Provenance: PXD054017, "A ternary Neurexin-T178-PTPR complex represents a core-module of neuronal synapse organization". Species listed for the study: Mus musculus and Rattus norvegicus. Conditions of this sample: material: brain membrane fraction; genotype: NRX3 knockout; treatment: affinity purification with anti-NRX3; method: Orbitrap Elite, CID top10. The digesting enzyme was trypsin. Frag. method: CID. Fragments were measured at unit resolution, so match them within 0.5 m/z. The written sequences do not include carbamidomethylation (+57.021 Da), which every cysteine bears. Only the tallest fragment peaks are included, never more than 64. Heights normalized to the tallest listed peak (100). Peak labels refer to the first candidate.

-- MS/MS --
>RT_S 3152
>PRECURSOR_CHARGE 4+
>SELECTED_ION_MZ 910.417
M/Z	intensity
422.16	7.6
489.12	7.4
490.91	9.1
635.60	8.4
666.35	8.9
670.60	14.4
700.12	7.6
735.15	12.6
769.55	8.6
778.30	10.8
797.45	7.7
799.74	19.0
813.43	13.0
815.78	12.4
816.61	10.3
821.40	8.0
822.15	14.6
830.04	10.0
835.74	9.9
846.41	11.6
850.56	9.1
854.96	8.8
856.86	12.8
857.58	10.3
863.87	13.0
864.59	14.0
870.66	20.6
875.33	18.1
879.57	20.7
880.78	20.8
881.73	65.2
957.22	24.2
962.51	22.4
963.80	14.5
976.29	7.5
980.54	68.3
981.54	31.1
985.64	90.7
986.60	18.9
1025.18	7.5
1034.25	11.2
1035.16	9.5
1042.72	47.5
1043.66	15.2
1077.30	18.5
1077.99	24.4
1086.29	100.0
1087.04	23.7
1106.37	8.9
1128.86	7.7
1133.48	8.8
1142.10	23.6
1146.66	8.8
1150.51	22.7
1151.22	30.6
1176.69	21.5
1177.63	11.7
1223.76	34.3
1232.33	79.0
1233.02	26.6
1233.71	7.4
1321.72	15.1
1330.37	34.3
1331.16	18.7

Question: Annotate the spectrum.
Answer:
422.16  y_3
813.43  y_6
635.60  y_10++
700.12  y_11++
957.22  y_16++
985.64  y_17++
1042.72  y_18++
1086.29  y_19++
1150.51  y_20++
1232.33  y_21++
1330.37  y_23++
1128.86  y_29+++
879.57  b_8
980.54  b_9
490.91  b_9++
1176.69  b_11
670.60  b_12++
735.15  b_13++
835.74  b_15++
863.87  b_16++
962.51  b_9-H2O
666.35  y_5 or b_6
854.96  y_22+++ or b_16-H2O++
981.54  b_9 isotope
1177.63  b_11 isotope

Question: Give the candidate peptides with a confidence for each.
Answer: AIALCHNVTPVYESNGVTDQAEAEKQFEDSCR, probability 0.99

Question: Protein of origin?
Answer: Probable phospholipid-transporting ATPase IIA (Atp9a, O70228, Mus musculus), residues 462 to 493.

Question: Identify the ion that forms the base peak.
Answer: The annotation at m/z 1086.29 is y_19++, which stands for the last 19 residues (SNGVTDQAEAEKQFEDSCR), charge 2+.

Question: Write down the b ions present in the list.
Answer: b8, b9, b11, b12, b13, b15 and b16.